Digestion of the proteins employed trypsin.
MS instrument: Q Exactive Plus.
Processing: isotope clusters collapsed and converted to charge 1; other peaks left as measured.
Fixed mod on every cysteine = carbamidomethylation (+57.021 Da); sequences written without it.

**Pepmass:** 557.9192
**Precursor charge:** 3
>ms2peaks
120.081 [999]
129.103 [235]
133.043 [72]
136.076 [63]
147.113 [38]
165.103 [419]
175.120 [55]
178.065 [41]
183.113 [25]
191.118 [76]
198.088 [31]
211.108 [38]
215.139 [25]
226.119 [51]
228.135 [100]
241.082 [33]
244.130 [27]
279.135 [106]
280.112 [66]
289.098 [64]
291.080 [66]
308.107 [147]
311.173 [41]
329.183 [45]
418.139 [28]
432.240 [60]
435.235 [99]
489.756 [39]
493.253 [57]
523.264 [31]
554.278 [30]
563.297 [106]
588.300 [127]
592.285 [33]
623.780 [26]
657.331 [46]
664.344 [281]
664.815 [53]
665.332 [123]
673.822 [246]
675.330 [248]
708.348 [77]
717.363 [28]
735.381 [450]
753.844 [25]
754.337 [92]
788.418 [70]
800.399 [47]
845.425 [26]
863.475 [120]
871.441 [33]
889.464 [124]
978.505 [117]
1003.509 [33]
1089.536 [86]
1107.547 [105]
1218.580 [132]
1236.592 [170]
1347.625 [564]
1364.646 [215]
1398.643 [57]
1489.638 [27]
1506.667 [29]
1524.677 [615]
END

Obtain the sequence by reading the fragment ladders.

With a charge of 3+, the precursor at m/z 557.9192 amounts to 1670.736 Da as a neutral molecule.

y series, read from the C-terminus, beginning at water plus a proton (19.018):
y2 279.135: +260.117 = a gap that could be L/I + M(+15.99), or P + Y
y3 435.235: +156.100 = R
y4 563.297: +128.062 = Q
y5 664.344: +101.047 = T
y6 735.381: +71.037 = A
y7 863.475: +128.094 = K
y8 978.505: +115.030 = D
y9 1107.547: +129.042 = E
y10 1236.592: +129.045 = E
y11 1364.646: +128.054 = Q
y12 1524.677: +160.031 = C(+57.02)
From the end of the y ladder to the whole peptide (MH+): 147.07 = F

Result: FCQEEDKATQR[gap 260.117], incomplete where a mass is shown.

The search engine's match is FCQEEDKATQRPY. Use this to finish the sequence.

260.117: PY, 260.116 by calculation
Whole peptide: calculated 1670.736 Da, measured 1670.736.

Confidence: almost certain, 99%
Peaks accounted for: 120.081 immonium F, 1524.677 y12, 1347.625 y11-NH3, 735.381 y6, 664.344 y5, 673.822 y11-H2O(2+), 1364.646 y11, 1236.592 y10, 308.107 b2, 1218.580 y10-H2O, 863.475 y7, 978.505 y8, 279.135 y2, 563.297 y4, 1107.547 y9, 435.235 y3, 754.337 y12-NH3(2+), 1089.536 y9-H2O, 133.043 immonium C(cam), 280.112 a2, 289.098 internal-CQ, 136.076 immonium Y, 432.240 y7(2+), 489.756 y8(2+), 554.278 y9(2+), 1506.667 y12-H2O, 717.363 y6-H2O, 418.139 internal-CQE, 244.130 internal-DK, 753.844 y12-H2O(2+)